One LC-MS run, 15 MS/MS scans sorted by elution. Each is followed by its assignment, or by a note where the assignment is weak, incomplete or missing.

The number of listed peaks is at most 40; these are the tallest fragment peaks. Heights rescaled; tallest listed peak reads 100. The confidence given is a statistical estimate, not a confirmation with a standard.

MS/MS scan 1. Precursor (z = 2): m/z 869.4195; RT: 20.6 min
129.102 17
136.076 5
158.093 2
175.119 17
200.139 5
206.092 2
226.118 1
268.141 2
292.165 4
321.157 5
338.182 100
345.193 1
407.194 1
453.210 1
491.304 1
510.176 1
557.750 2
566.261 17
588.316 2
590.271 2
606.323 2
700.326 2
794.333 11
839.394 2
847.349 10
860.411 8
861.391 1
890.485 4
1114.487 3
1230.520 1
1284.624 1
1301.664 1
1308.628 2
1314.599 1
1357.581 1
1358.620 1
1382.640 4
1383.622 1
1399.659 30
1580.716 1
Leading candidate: AKYKDQRPC(+57.02)HDYR picked at isotope +1, probability 0.99
Mods: carbamidomethylation on C9 | Molecular formula: C74H113N25O22S | Monoisotopic mass: 1735.8213 Da | Share of listed intensity explained: 83% | Residues whose order the peaks leave open: A1-K2, Y3-K4, Q6-R7, P8-C9
Identified fragments:
- y1, 175.119
- y2, 338.182
- y3, 453.210
- y4, 590.271
- y6, 847.349
- y8++, 566.261
- b2, 200.139
- b4, 491.304
- b5, 606.323
- b7, 890.485
- b10, 1284.624
- b11, 1399.659
- b11++, 700.326
- y1-NH3, 158.093
- y2-NH3, 321.157
- y8-NH3, 1114.487
- y8-NH3++, 557.750
- b3-H2O, 345.193
- b5-H2O, 588.316
- b11-NH3, 1382.640
- p-NH3++, 860.411
- internal KY, 292.165
- internal YKD, 407.194
- internal PC(+57.02)HD, 510.176
- imm. Y, 136.076

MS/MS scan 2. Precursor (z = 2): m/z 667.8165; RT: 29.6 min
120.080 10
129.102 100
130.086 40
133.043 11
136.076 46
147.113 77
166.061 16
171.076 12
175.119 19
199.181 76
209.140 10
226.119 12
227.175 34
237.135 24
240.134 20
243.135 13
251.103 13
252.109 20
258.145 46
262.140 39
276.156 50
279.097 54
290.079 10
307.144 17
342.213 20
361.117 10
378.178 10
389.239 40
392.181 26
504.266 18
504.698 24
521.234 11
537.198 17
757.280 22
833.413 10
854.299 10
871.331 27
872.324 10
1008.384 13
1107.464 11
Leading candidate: LIVHNGYC(+57.02)DDK picked at isotope +1, probability 0.99
Mods: carbamidomethylation on C8 | Molecular formula: C57H88N16O19S | Monoisotopic mass: 1332.6132 Da | Share of listed intensity explained: 57% | Residues whose order the peaks leave open: G6-Y7, C8-D9
Identified fragments:
- y1, 147.113
- y2, 262.140
- y4, 537.198
- y6, 757.280
- y7, 871.331
- y8, 1008.384
- y8++, 504.698
- y9, 1107.464
- b2, 227.175
- y1-H2O, 129.102
- y1-NH3, 130.086
- y7-NH3, 854.299
- a2, 199.181
- internal VH-CO, 209.140
- internal VH, 237.135
- internal HN, 252.109
- imm. C(cam), 133.043
- imm. Y, 136.076

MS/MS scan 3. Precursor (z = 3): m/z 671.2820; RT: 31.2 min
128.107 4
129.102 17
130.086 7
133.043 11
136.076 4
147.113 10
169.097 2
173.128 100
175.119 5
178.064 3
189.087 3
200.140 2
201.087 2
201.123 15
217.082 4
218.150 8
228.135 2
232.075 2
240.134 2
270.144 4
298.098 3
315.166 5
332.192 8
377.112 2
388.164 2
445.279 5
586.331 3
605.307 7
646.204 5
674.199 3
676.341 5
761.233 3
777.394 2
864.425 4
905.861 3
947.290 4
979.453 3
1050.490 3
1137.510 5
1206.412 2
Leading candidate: SLSEC(+57.02)C(+57.02)HSADSTAC(+57.02)LNAK picked at isotope +1, probability 0.99
Mods: carbamidomethylation on C5, carbamidomethylation on C6 and carbamidomethylation on C14 | Molecular formula: C77H127N25O32S3 | Monoisotopic mass: 2009.8241 Da | Share of listed intensity explained: 85% | Residues whose order the peaks leave open: S1-L2, S3-H7
Identified fragments:
- y1, 147.113
- y2, 218.150
- y3, 332.192
- y4, 445.279
- y5, 605.307
- y6, 676.341
- y7, 777.394
- y8, 864.425
- y9, 979.453
- y10, 1050.490
- y11, 1137.510
- y16++, 905.861
- b2, 201.123
- y1-H2O, 129.102
- y1-NH3, 130.086
- y2-H2O, 200.140
- y3-NH3, 315.166
- b3-H2O, 270.144
- a2, 173.128
- internal ST, 189.087
- internal SE, 217.082
- internal LN, 228.135
- internal AC(+57.02), 232.075
- internal C(+57.02)H, 298.098
- internal SEC(+57.02), 377.112
- internal C(+57.02)LN, 388.164
- imm. C(cam), 133.043

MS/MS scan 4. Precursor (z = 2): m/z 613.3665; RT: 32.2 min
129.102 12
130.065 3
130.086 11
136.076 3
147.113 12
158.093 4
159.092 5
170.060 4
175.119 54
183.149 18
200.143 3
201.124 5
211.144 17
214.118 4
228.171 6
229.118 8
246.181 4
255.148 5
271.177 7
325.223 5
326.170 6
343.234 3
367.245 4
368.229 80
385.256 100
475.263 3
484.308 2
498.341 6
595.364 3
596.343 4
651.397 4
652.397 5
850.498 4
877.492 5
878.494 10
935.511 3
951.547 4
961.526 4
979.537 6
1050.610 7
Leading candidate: VNIRPAPETVK picked at isotope +2, probability 0.80
Identified fragments:
- y1, 147.113
- y2, 246.181
- b2, 214.118
- b6, 651.397
- b8, 877.492
- y1-H2O, 129.102
- y1-NH3, 130.086
- y2-H2O, 228.171
- b6 iso1, 652.397
- b8 iso1, 878.494

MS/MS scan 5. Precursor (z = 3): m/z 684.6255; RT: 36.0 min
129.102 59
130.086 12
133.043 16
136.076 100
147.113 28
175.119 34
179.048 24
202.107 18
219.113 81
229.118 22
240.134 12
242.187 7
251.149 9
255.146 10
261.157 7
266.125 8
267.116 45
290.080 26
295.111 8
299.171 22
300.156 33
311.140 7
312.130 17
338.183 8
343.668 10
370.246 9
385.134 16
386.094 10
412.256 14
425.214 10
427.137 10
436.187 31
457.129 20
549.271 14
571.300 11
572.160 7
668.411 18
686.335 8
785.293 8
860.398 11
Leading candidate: YMC(+57.02)EHQETISSHLKEC(+57.02), probability 0.90
Mods: carbamidomethylation on C3 and carbamidomethylation on C16 | Molecular formula: C84H130N24O30S3 | Monoisotopic mass: 2050.8547 Da | Share of listed intensity explained: 41% | Residues whose order the peaks leave open: Y1-M2, C3-I9, K14-E15
Identified fragments:
- y1, 179.048
- y3, 436.187
- y4, 549.271
- y5, 686.335
- y5++, 343.668
- y7, 860.398
- b2, 295.111
- y2-H2O, 290.080
- a2, 267.116
- internal SSH, 312.130
- internal SHL, 338.183
- internal ISSH, 425.214
- internal C(+57.02)EH, 427.137
- imm. C(cam), 133.043
- imm. Y, 136.076

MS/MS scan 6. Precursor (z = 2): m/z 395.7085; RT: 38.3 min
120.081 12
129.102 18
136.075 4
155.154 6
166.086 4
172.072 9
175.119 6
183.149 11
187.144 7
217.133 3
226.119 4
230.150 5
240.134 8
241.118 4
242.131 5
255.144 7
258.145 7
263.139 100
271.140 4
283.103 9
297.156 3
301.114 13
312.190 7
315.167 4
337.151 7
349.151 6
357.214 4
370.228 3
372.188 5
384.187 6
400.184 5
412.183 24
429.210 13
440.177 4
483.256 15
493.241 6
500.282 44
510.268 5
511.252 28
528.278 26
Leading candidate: KEGNVPF, probability 0.98
Mods: none | Molecular formula: C36H55N9O11 | Monoisotopic mass: 789.4021 Da | Share of listed intensity explained: 71% | Residues whose order the peaks leave open: K1-E2
Identified fragments:
- y1, 166.086
- y2, 263.139
- b2, 258.145
- b3, 315.167
- b4, 429.210
- b5, 528.278
- b2-H2O, 240.134
- b2-NH3, 241.118
- b3-H2O, 297.156
- b4-NH3, 412.183
- b5-H2O, 510.268
- b5-NH3, 511.252
- a2, 230.150
- a5, 500.282
- internal GN, 172.072
- internal GNV, 271.140
- internal EGN-H2O, 283.103
- internal EGN, 301.114
- internal EGNV, 400.184
- imm. F, 120.081

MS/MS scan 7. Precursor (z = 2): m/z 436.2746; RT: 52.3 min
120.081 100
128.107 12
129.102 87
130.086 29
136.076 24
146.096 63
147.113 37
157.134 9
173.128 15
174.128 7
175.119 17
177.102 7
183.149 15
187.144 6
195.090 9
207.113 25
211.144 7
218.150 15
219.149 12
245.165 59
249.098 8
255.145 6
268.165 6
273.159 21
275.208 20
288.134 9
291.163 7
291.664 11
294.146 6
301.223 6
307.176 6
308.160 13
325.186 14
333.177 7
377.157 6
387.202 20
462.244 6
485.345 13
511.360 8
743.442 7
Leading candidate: (+26.02)-VFNPIKK, probability 0.85
Mods: an acetaldehyde adduct on the N-terminus | Monoisotopic mass: 870.5327 Da | Share of listed intensity explained: 56% | Residues whose order the peaks leave open: V1-F2, P4-I5
Identified fragments:
- y1, 147.113
- y2, 275.208
- y4, 485.345
- b2, 273.159
- b3, 387.202
- y1-H2O, 129.102
- y1-NH3, 130.086
- a2, 245.165
- internal PI-CO, 183.149
- internal PI, 211.144
- internal NPI, 325.186
- imm. F, 120.081

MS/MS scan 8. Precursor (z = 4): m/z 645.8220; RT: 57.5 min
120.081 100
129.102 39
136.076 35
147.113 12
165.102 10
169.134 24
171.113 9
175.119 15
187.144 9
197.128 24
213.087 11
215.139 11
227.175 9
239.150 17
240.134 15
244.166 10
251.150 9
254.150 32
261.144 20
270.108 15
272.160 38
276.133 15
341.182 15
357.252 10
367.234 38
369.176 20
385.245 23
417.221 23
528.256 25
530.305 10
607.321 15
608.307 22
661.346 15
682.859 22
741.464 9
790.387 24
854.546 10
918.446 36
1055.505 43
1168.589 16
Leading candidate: QKPDGVFQEDAPVIHQEMIGGQR picked at isotope +1, probability 0.90
Mods: none | Molecular formula: C111H175N33O36S | Monoisotopic mass: 2578.2598 Da | Share of listed intensity explained: 63% | Residues whose order the peaks leave open: Q1-A11, P12-V13, G20-Q22
Identified fragments:
- y1, 175.119
- y4, 417.221
- y5, 530.305
- y6, 661.346
- y7, 790.387
- y8, 918.446
- y9, 1055.505
- y9++, 528.256
- y10, 1168.589
- y12++, 682.859
- b2-H2O, 239.150
- b2-NH3, 240.134
- b2-H2O++, 120.081
- b6-H2O, 607.321
- b6-NH3, 608.307
- internal PV-CO, 169.134
- internal IG, 171.113
- internal PV, 197.128
- internal PD, 213.087
- internal IH, 251.150
- internal PDG, 270.108
- internal FQ, 276.133
- internal KPD, 341.182
- internal PDGV, 369.176

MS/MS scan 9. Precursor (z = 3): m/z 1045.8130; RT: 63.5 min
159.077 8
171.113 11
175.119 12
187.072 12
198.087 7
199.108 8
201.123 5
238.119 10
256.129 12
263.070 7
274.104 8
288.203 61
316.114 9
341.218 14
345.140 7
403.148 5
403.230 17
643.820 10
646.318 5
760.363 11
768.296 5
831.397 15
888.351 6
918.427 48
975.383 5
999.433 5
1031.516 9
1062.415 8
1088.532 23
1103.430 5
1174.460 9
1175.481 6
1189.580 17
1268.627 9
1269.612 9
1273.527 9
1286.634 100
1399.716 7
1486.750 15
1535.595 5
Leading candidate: ASGEESSSGSSHAVM(+15.99)DISLPTGISANQDDLR picked at isotope +1, probability 0.99
Mods: oxidation on M15 | Molecular formula: C125H204N38O54S | Monoisotopic mass: 3133.4106 Da | Share of listed intensity explained: 92% | Residues whose order the peaks leave open: A1-S2, G3-E4, E5-H12, M15-D16, Q27-D28
Identified fragments:
- y1, 175.119
- y2, 288.203
- y3, 403.230
- y5, 646.318
- y6, 760.363
- y7, 831.397
- y8, 918.427
- y9, 1031.516
- y10, 1088.532
- y11, 1189.580
- y12, 1286.634
- y12++, 643.820
- y13, 1399.716
- y14, 1486.750
- b2, 159.077
- b4, 345.140
- b12, 1103.430
- b13, 1174.460
- b14, 1273.527
- b16, 1535.595
- b16++, 768.296
- y12-H2O, 1268.627
- y12-NH3, 1269.612
- b3-H2O, 198.087
- internal AV, 171.113
- internal GE, 187.072
- internal PT, 199.108
- internal IS, 201.123
- internal PTG-H2O, 238.119
- internal PTG, 256.129
- internal M(+15.99)D, 263.070
- internal SGE, 274.104
- internal GEE, 316.114
- internal SGEE, 403.148

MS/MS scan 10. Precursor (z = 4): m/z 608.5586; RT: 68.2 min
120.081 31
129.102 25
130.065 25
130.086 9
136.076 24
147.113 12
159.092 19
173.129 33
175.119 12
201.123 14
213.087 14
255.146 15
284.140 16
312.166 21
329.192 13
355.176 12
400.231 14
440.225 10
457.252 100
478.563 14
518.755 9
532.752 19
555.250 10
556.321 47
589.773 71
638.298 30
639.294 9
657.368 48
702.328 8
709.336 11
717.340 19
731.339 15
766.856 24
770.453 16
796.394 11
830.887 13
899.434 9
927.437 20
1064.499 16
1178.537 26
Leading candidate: DGRPEIQMHNPWAQLTVGAGPR picked at isotope +1, probability 0.99
Mods: none | Molecular formula: C105H164N34O31S | Monoisotopic mass: 2429.2022 Da | Share of listed intensity explained: 75% | Residues whose order the peaks leave open: D1-E5, I6-Q7, G20-P21
Identified fragments:
- y1, 175.119
- y3, 329.192
- y4, 400.231
- y5, 457.252
- y6, 556.321
- y7, 657.368
- y8, 770.453
- b5, 555.250
- b7, 796.394
- b8, 927.437
- b9, 1064.499
- b9++, 532.752
- b10, 1178.537
- b10++, 589.773
- b11++, 638.298
- b12++, 731.339
- b13++, 766.856
- b14++, 830.887
- y2-NH3, 255.146
- y3-NH3, 312.166
- y5-NH3, 440.225
- internal TV-CO, 173.129
- internal TV, 201.123
- internal PW, 284.140
- internal PWA, 355.176
- imm. W, 159.092

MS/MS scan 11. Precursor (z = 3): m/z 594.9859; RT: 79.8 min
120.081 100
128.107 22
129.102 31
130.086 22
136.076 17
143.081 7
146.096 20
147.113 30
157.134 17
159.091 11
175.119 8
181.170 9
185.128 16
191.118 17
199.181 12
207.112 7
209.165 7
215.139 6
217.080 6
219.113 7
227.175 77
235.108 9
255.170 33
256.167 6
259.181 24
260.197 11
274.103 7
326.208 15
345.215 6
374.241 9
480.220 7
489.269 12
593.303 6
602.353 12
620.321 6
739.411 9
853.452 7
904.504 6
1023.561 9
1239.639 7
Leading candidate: (+42.01)-VLAAFSEGLNHLDNLK, probability 0.85
Mods: acetylation on the N-terminus | Molecular formula: C80H127N21O25 | Monoisotopic mass: 1781.9312 Da | Share of listed intensity explained: 76% | Residues whose order the peaks leave open: V1-L2, A4-F5, S6-E7, G8-L9
Identified fragments:
- y1, 147.113
- y2, 260.197
- y3, 374.241
- y4, 489.269
- y5, 602.353
- y6, 739.411
- y7, 853.452
- y9, 1023.561
- y11, 1239.639
- y11++, 620.321
- b2, 255.170
- b3, 326.208
- y1-H2O, 129.102
- y1-NH3, 130.086
- a2, 227.175
- internal AA, 143.081
- internal LA-CO, 157.134
- internal LA, 185.128
- internal AF-CO, 191.118
- internal FS-CO, 207.112
- internal SE, 217.080
- internal AF, 219.113
- internal FS, 235.108
- internal LAA, 256.167
- internal SEG, 274.103
- internal NHLD, 480.220
- imm. F, 120.081

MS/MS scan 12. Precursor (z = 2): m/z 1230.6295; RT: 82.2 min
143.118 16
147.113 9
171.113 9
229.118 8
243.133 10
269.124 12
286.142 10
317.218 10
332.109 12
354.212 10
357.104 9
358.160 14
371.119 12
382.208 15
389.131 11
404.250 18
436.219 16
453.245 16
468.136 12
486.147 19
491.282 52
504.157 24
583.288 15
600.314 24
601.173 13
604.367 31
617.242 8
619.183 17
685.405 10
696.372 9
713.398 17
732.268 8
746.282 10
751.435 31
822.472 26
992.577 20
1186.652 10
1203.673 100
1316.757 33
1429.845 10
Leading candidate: GIDN(+0.98)GSEDLEILPNGLAFISSGLK, probability 0.85
Mods: deamidation on N4 | Molecular formula: C108H174N26O39 | Monoisotopic mass: 2459.2432 Da | Share of listed intensity explained: 71% | Residues whose order the peaks leave open: G1-I2, N4-E10, P13-N14, G15-L16, G22-L23
Identified fragments:
- y1, 147.113
- y3, 317.218
- y4, 404.250
- y5, 491.282
- y6, 604.367
- y7, 751.435
- y8, 822.472
- y10, 992.577
- y12, 1203.673
- y13, 1316.757
- y14, 1429.845
- b2, 171.113
- b3, 286.142
- y12-NH3, 1186.652
- a2, 143.118
- internal ID, 229.118
- internal LE, 243.133
- internal PNG, 269.124
- internal SED, 332.109
- internal EDL, 358.160
- internal LPNG, 382.208
- internal N(+0.98)GSE, 389.131
- internal PNGLA, 453.245
- internal PNGLAF, 600.314

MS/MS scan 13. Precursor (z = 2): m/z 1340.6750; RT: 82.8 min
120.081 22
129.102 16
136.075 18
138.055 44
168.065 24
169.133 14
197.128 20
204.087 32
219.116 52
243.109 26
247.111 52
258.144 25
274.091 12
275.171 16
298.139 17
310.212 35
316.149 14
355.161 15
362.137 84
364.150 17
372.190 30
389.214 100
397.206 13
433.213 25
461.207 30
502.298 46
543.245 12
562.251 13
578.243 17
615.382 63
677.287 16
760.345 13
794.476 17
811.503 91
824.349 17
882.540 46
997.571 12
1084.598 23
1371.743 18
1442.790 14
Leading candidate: M(+15.99)VDVTDFINWASSLSDAPVLINQK picked at isotope +1, probability 0.98
Mods: oxidation on M1 | Molecular formula: C119H187N29O39S | Monoisotopic mass: 2678.3262 Da | Share of listed intensity explained: 84% | Residues whose order the peaks leave open: M1-V2, I8-W10, S12-L14, P18-V19, Q23-K24
Identified fragments:
- y2, 275.171
- y3, 389.214
- y4, 502.298
- y5, 615.382
- y7, 811.503
- y8, 882.540
- y9, 997.571
- y10, 1084.598
- y13, 1371.743
- y14, 1442.790
- b2, 247.111
- b3, 362.137
- b4, 461.207
- b5, 562.251
- b6, 677.287
- b7, 824.349
- y1-H2O, 129.102
- y2-NH3, 258.144
- y3-NH3, 372.190
- y7-NH3, 794.476
- b3-CH4SO, 298.139
- b4-CH4SO, 397.206
- a2, 219.116
- a4, 433.213
- internal PV-CO, 169.133
- internal PV, 197.128
- internal NQ, 243.109
- internal PVL, 310.212
- internal DVT, 316.149
- internal TDF, 364.150
- imm. F, 120.081

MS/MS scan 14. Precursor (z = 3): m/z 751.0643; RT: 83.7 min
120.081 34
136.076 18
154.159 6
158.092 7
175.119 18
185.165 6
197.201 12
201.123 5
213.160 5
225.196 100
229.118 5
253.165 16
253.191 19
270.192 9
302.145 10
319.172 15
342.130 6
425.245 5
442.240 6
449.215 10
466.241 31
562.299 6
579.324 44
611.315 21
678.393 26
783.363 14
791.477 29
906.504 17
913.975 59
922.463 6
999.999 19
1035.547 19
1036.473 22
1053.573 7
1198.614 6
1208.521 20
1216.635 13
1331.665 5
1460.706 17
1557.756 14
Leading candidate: (+26.02)-ILGDIRPEDYFDLVLFGSR, probability 0.85
Mods: an acetaldehyde adduct on the N-terminus | Monoisotopic mass: 2250.1685 Da | Share of listed intensity explained: 83% | Residues whose order the peaks leave open: I1-L2, G3-D4, I5-R6, G17-S18
Identified fragments:
- y1, 175.119
- y3, 319.172
- y4, 466.241
- y5, 579.324
- y6, 678.393
- y8, 906.504
- y9, 1053.573
- y10, 1216.635
- y11, 1331.665
- y13, 1557.756
- y15++, 913.975
- y17++, 999.999
- b2, 253.191
- b7, 791.477
- b9, 1035.547
- b10, 1198.614
- b12, 1460.706
- y1-NH3, 158.092
- y3-NH3, 302.145
- y4-NH3, 449.215
- y5-NH3, 562.299
- a2, 225.196
- internal LV-CO, 185.165
- internal DI-CO, 201.123
- internal LV, 213.160
- internal DI, 229.118
- internal IR, 270.192
- internal PED, 342.130
- internal GDIR, 442.240
- imm. F, 120.081
- imm. Y, 136.076

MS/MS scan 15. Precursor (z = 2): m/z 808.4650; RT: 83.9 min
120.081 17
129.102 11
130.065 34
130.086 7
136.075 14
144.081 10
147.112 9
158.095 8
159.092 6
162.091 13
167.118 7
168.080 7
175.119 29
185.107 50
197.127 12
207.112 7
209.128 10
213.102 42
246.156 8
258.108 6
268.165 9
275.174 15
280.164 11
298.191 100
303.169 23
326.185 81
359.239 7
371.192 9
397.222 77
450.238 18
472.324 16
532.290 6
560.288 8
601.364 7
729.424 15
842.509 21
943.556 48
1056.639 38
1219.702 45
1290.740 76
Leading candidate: (+26.02)-LWAYLTIQELLAR, probability 0.80
Identified fragments:
- y1, 175.119
- y2, 246.156
- y3, 359.239
- y4, 472.324
- y5, 601.364
- y6, 729.424
- y7, 842.509
- y8, 943.556
- y9, 1056.639
- y10, 1219.702
- y11, 1290.740
- b2, 326.185
- b3, 397.222
- b4, 560.288
- a2, 298.191
- a4, 532.290
- internal QE, 258.108
- internal IQE, 371.192
- imm. Y, 136.075
- imm. W, 159.092

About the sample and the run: The proteins were cleaved with trypsin. Instrument for these spectra: Q Exactive.